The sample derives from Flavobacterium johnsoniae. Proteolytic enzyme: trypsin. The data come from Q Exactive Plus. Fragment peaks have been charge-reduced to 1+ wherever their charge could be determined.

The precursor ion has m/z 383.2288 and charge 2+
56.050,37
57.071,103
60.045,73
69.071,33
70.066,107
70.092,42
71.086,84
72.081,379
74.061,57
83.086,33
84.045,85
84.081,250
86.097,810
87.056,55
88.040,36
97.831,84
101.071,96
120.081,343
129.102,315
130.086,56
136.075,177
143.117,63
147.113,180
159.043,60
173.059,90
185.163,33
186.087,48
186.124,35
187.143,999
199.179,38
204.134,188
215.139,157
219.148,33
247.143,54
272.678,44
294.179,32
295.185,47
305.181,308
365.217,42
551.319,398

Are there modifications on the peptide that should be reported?
None.

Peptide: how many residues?
Residues: 7.

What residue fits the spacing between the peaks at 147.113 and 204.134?
The residue mass of glycine (G) is 57.021, which matches the gap of 57.021.

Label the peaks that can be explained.
147.11 = y1, 204.13 = y2, 305.18 = y3, 551.32 = y5, 215.14 = b2, 129.10 = y1-H2O, 130.09 = y1-NH3, 186.12 = y2-H2O, 74.06 = a1, 187.14 = a2, 219.15 = int(FV-CO), 247.14 = int(FV), 72.08 = imm(V), 84.08 = imm(K-NH3), 86.10 = imm(L/I), 120.08 = imm(F)

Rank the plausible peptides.
TIFVTGK, 0.90